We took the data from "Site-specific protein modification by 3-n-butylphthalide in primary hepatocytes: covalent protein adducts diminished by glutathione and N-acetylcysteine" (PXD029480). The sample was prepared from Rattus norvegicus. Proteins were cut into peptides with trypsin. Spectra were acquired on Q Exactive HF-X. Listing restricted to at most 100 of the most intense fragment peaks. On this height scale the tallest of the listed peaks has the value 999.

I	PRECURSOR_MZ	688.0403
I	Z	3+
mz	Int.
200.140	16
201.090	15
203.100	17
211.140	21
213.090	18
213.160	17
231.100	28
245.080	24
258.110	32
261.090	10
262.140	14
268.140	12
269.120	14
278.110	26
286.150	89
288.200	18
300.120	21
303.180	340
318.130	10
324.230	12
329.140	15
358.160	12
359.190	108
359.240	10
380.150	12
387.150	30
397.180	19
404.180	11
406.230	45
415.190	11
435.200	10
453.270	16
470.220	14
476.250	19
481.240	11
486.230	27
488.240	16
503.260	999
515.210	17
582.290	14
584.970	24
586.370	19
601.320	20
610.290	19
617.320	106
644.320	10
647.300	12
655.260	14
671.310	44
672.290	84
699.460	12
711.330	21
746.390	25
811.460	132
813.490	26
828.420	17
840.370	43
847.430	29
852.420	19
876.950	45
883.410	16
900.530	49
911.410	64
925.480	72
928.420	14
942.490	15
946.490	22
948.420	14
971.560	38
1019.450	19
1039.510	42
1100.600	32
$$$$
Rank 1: VIPPTGQTEEAKPILEPDK, fairly confident, 90%
Mods: none
Formula: C92H152N22O31
Monoisotopic mass: 2061.0994 Da
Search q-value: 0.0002
Source protein: Hypoxia up-regulated protein 1 (Hyou1, A0A8J8XLC6)
Protein positions: 1011-1029
Organism: Rattus norvegicus
Order not fixed by the main ion series: V1-I2, T5-K12, P13-I14, D18-K19
Fragment assignments: 262.140 = y(2) | 359.190 = y(3) | 488.240 = y(4) | 601.320 = y(5) | 811.460 = y(7) | 406.230 = y(7)²⁺ | 828.420 = y(15)²⁺ | 876.950 = y(16)²⁺ | 584.970 = y(16)³⁺ | 925.480 = y(17)²⁺ | 213.160 = b(2) | 470.220 = y(4)-H2O | 617.320 = b(12)-H2O²⁺